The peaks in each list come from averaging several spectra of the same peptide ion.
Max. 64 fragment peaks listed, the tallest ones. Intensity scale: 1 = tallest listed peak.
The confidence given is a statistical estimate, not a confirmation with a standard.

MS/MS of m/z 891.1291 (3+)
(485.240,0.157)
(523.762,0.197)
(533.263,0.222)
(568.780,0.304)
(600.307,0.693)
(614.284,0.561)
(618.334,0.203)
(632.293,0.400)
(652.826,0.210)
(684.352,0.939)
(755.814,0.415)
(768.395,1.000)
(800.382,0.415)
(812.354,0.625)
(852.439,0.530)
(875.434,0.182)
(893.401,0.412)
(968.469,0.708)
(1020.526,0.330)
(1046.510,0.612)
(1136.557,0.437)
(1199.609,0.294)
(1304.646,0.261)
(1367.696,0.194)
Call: NPYASVPAPAPAPAPAPQVEQPATTTK
Certainty: probable, 90%
Mods: none
Formula: C120H187N31O38
Calculated mass: 2670.3653 Da
Explained intensity: 69%
Cleavages seen: 8 of 26
Residues the ladder does not order: N1-V6, P7-A8, P9-A10, P11-A12, P13-A14, P15-A16, P17-V19, E20-Q21, P22-K27
Interpreted peaks:
(485.240,0.157) "none"
(523.762,0.197) "none"
(533.263,0.222) "none"
(568.780,0.304) "none"
(600.307,0.693) "y11 2+"
(614.284,0.561) "b6-H2O"
(618.334,0.203) "y6"
(632.293,0.400) "b6"
(652.826,0.210) "none"
(684.352,0.939) "y13 2+"
(755.814,0.415) "none"
(768.395,1.000) "y15 2+"
(800.382,0.415) "b8"
(812.354,0.625) "none"
(852.439,0.530) "y17 2+"
(875.434,0.182) "y8"
(893.401,0.412) "none"
(968.469,0.708) "b10"
(1020.526,0.330) "y21 2+"
(1046.510,0.612) "none"
(1136.557,0.437) "b12"
(1199.609,0.294) "y11"
(1304.646,0.261) "b14"
(1367.696,0.194) "y13"

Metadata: Biological source: Zea mays. Fragmentation technique: CID.